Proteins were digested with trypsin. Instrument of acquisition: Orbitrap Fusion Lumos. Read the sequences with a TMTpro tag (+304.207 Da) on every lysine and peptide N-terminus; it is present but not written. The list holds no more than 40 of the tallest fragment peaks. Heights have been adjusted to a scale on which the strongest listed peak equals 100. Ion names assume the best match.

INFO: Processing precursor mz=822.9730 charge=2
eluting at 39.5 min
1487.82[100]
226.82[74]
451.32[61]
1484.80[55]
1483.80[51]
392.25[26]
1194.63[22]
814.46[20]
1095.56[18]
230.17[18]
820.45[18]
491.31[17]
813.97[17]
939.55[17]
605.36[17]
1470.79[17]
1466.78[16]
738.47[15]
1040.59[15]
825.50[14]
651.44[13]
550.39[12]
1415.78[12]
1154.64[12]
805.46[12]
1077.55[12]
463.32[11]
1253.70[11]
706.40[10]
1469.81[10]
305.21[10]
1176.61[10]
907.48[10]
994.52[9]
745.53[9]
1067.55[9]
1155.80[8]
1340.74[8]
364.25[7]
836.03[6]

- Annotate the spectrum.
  {"451.32": "y1 +K", "550.39": "y2 +V", "651.44": "y3 +T", "738.47": "y4 +S", "825.50": "y5 +S", "939.55": "y6 +N", "1040.59": "y7 +T", "1154.64": "y8 +N", "1253.70": "y9 +V", "392.25": "b1 +S", "491.31": "b2 +V", "605.36": "b3 +N", "706.40": "b4 +T", "820.45": "b5 +N", "907.48": "b6 +S", "994.52": "b7 +S", "1095.56": "b8 +T", "1194.63": "b9 +V", "1077.55": "b8-H2O", "1176.61": "b9-H2O", "364.25": "a1", "463.32": "a2", "813.97": "precursor-H2O²⁺", "814.46": "precursor-NH3²⁺", "305.21": "whole tag"}

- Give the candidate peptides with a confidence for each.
  SVNTNSSTVK
Probability: 0.99

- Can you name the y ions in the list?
  y1, y2, y3, y4, y5, y6, y7, y8 and y9.

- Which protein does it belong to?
  Uncharacterized protein (Bd3000, Q6MIZ4), residues 30 to 39.